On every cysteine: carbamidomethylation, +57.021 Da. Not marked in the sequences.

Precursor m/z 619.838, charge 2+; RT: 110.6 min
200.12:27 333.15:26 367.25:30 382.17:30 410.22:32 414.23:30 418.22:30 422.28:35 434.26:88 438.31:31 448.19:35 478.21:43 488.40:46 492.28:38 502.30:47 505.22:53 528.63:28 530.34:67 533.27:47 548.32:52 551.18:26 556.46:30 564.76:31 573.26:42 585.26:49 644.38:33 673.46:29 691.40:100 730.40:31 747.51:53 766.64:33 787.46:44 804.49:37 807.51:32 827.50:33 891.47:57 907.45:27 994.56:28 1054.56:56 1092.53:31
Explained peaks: 333.15 is y3, 418.22 is b4-NH3, 434.26 is y4, 530.34 is b5-H2O, 533.27 is y5, 548.32 is b5, 673.46 is y7-H2O, 691.40 is y7, 787.46 is b8-H2O or y8-NH3, 804.49 is y8, 891.47 is y9, 1054.56 is y10, 1092.53 is b11
Sequences that fit:
* AIYSLASVTADK (high, 99%)
PTMs: none
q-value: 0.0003
Residues whose order the peaks leave open: A1-I2, A6-S7, A10-D11

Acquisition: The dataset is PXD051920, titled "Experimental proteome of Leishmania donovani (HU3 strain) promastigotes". Species of origin: Leishmania donovani. The sample: strain: HU3; material: promastigote cells; time: mid-logarithmic growth phase; medium: RPMI with 10% fetal bovine serum and hemin. The digest was prepared with trypsin. The instrument was LTQ Orbitrap Velos. Low-resolution MS/MS; allow 0.5 m/z on fragment masses.